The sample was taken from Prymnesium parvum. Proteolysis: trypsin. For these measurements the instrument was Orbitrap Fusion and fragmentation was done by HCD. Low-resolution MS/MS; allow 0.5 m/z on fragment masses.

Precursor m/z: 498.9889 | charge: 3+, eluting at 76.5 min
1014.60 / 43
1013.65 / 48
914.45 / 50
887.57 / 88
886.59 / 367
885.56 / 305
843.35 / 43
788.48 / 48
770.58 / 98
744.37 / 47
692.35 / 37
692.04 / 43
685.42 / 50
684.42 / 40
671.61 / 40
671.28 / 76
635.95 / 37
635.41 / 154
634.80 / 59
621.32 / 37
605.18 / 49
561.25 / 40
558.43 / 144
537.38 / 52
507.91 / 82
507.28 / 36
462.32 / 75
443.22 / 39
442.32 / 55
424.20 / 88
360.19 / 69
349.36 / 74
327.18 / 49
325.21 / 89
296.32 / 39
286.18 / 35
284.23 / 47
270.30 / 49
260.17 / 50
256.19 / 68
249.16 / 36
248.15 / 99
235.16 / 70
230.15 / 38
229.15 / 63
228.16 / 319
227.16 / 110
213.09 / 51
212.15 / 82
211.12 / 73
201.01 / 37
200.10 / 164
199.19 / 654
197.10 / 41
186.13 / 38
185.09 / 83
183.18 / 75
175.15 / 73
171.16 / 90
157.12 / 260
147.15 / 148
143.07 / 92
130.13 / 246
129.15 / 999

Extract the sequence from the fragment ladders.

Precursor: m/z 498.9889; charge: 3+; neutral mass: 1493.945 Da.

y ladder as read from the C-terminus, with water plus a proton (19.018) as the base:
y1 147.15: +128.13 = K/Q
y2 248.15: +101.00 = T
y3 349.36: +101.21 = T
y4 462.32: +112.96 = L/I
y? 788.48: +326.16 = maybe Y + Y
y? 885.56: +97.08 = P
y? 1013.65: +128.09 = K/Q
Intact peptide (MH+) less the final y ion: 481.30 = a gap (residues unknown)

We read the b series from the N-terminus, starting from a proton (1.007):
b2 227.16: +226.15 = a gap that may be E + P, or L/I + L/I (this step gives no order)
b3 284.23: +57.07 = G

Across the two ladders, b 284.23 to the complement of y 1013.65: 198.08 = a gap that may be P + T, or V + V (this step gives no order)

That gives [226.15]G[198.08](K/Q)P[326.16]LTT(K/Q); these steps do not settle the rest. L is written for L/I.

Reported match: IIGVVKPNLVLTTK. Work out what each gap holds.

226.15 Da is II, whose residues add up to 226.168.
198.08 Da is VV, whose residues add up to 198.137.
326.16 Da is NLV, whose residues add up to 326.195.
The whole peptide comes to 1493.955 Da, against 1493.945 measured.

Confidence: 99%
Explained peaks:
- y1-H2O+, 129.15
- a2+, 199.19
- y8+, 885.56
- y1+, 147.15
- b2+, 227.16
- y2+, 248.15
- y4+, 462.32
- y3+, 349.36
- y3++, 175.15
- a3+, 256.19
- y9+, 1013.65
- y7+, 788.48
- b3+, 284.23
- y9++, 507.28